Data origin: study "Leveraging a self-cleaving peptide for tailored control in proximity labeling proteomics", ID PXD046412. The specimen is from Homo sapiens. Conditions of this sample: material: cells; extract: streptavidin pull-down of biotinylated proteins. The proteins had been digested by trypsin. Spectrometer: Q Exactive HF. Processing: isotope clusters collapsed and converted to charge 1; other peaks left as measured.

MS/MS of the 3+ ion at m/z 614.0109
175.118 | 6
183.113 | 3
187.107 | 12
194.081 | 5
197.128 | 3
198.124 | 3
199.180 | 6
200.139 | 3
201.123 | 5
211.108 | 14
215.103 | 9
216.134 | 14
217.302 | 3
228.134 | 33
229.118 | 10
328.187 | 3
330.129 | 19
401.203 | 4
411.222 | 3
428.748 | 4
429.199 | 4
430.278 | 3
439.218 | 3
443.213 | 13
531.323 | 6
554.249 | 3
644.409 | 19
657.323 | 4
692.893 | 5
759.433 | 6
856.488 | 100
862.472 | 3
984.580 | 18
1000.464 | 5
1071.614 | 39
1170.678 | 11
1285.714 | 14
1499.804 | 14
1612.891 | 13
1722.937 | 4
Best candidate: NLLDHLTRM[+15.9949]RSNLLK
Reliability: 0.60
Observed mass: 1839.011 Da
Fragment annotation:
ion	m/z
b2	228.134
y12	1499.804
b2-NH3	211.108
y13	1612.891
y11++	692.893
a2	200.139
b4-NH3	439.218